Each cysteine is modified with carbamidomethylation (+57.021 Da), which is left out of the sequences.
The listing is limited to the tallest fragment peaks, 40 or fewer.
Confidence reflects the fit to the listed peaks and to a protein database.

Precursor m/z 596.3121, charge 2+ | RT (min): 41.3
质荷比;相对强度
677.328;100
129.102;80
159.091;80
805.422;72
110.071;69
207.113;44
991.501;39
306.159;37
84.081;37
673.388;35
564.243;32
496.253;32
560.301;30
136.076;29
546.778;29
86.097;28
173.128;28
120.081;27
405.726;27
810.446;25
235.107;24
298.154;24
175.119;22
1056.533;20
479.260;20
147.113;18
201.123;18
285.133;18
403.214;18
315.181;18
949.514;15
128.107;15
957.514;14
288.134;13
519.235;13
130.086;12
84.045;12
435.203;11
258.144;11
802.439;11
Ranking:
* AYFHLGINEK, 98%
Elemental formula: C56H82N14O15; Calculated monoisotopic mass: 1190.6084 Da; Protein match: Phosphorylase b kinase regulatory subunit beta (Phkb, Q7TSH2); Order not fixed by the main ion series: A1-Y2, G6-E9
Identified fragments:
y1: 147.113
y5: 560.301
y6: 673.388
y7: 810.446
y7++: 405.726
y8: 957.514
y8++: 479.260
b2: 235.107
b4: 519.235
y1-H2O: 129.102
y1-NH3: 130.086
y2-H2O: 258.144
a2: 207.113
immonium E-H2O: 84.045
immonium K-NH3: 84.081
immonium L/I: 86.097
immonium H: 110.071
immonium F: 120.081
immonium Y: 136.076
Probable second peptide in the scan: VTWKLEEMR [z=2] - y1 175.119, b2 201.123, y2 306.159, y3 435.203, y4 564.243, y5 677.328, y6 805.422, y7 991.501

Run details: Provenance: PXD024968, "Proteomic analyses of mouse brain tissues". Organism(s): Mus musculus. For digestion, trypsin was used. Peptides were fragmented with HCD and the spectra were recorded on Q Exactive HF.